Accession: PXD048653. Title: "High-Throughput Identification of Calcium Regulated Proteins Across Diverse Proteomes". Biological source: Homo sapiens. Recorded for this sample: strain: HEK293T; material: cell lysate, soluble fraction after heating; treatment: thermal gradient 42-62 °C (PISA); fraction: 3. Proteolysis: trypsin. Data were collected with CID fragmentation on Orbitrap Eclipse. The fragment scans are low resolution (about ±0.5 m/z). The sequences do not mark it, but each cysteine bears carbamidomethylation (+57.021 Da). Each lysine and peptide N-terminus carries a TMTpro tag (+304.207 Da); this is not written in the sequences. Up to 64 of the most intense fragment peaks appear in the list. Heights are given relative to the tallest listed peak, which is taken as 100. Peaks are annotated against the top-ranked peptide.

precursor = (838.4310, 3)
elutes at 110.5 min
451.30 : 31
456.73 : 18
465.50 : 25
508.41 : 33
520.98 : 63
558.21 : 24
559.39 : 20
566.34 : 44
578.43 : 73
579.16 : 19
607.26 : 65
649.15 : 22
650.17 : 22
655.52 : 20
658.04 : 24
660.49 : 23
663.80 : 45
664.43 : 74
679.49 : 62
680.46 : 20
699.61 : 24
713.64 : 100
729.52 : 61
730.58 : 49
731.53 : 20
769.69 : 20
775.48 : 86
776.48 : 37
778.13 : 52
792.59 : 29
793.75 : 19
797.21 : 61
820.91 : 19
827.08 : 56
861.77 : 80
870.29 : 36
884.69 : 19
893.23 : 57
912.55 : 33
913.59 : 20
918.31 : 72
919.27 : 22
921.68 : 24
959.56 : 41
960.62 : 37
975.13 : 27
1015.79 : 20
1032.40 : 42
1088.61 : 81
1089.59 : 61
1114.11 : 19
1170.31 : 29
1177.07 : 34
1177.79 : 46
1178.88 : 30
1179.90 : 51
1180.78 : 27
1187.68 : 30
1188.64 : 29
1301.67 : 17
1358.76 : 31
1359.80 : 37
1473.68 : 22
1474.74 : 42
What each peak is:
ion	m/z
y7	729.52
y9	959.56
y10	1088.61
y11	1187.68
y12	1301.67
y13	1358.76
y14	1473.68
y16 2+	870.29
b3	660.49
b4	775.48
b5	912.55
b5 2+	456.73
b6 2+	520.98
b7 2+	578.43
b9 2+	663.80
b10 2+	713.64
b11 2+	778.13
b13 2+	893.23
b14 2+	921.68
b19 2+	1170.31
y15-H2O 2+	792.59
y18-H2O 2+	975.13
b4 isotope	776.48
b5 isotope	913.59
y10 isotope	1089.59
Rank 1: EILDHQDGNVEDDGLTGLLR
Confidence: 0.99
PTMs: only the fixed ones
Calculated mass: 2512.2730 Da
Precursor error: -0.7 ppm
Bond coverage: 12 of 19
Protein match: Ubiquitin carboxyl-terminal hydrolase 34 (USP34, Q70CQ2)
Residues: 1773-1792
Stretches of unproven order: E1-L3, L15-L19